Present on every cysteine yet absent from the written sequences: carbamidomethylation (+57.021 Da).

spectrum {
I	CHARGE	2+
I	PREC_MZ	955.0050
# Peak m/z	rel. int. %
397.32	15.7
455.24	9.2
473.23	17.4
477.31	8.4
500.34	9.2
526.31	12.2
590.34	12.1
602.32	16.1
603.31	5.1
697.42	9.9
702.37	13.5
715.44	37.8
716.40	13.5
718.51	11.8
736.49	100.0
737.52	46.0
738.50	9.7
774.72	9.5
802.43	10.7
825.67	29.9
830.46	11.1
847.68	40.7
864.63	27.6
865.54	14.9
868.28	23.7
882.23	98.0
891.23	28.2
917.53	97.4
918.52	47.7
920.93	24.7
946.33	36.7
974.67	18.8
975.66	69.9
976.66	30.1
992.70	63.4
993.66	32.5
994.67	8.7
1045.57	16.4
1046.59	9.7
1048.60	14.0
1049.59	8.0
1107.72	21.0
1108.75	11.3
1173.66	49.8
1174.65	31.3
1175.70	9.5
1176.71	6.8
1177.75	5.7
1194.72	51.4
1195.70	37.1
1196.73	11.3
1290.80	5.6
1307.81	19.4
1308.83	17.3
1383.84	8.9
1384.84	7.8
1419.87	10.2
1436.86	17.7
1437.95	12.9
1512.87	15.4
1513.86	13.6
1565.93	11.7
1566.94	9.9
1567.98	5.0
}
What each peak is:
- y3 +HIK, 397.32
- y4 +E, 526.31
- y6 +PI, 736.49
- y7 +K, 864.63
- y8 +Q, 992.70
- y9 +D, 1107.72
- y10 +S, 1194.72
- y11 +I, 1307.81
- y12 +E, 1436.86
- y13 +E, 1565.93
- y14++ +K, 847.68
- b4, 473.23
- b5 +E, 602.32
- b6 +I, 715.44
- b7 +S, 802.43
- b8 +D, 917.53
- b9 +Q, 1045.57
- b10 +K, 1173.66
- b12 +PI, 1383.84
- b13 +E, 1512.87
- b14++ +H, 825.67
- b15++ +I, 882.23
- y6-H2O, 718.51
- y8-H2O, 974.67
- y8-NH3, 975.66
- y11-NH3, 1290.80
- y12-NH3, 1419.87
- b4-H2O, 455.24
- b6-H2O, 697.42
- prec-H2O++, 946.33
- b5 iso1, 603.31
- b6 iso1, 716.40
- y6 iso1, 737.52
- y7 iso1, 865.54
- b8 iso1, 918.52
- y8-NH3 iso1, 976.66
- y8 iso1, 993.66
- b9 iso1, 1046.59
- y9 iso1, 1108.75
- b10 iso1, 1174.65
- y10 iso1, 1195.70
- y11 iso1, 1308.83
- b12 iso1, 1384.84
- y12 iso1, 1437.95
- b13 iso1, 1513.86
- y13 iso1, 1566.94
Sequences that fit:
1) SQKEEISDQKPIEHIK: 0.99
Mods: none | Molecular formula: C82H137N23O29 | Mass error: +0.1 ppm

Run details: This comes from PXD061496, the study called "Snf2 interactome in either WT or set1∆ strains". The sample was prepared from Saccharomyces cerevisiae. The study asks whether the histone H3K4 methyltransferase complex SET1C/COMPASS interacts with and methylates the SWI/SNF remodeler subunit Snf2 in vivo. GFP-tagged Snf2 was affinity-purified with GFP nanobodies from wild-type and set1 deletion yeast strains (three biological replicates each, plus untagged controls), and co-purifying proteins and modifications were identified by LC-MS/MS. Conditions of this sample: material: Snf2-GFP affinity purification; extract: GFP nanobody pull-down, in-gel trypsin digest. Protease: trypsin. Mass spectrometer: Orbitrap Fusion. Fragment masses are of low resolution, good to about 0.5 m/z.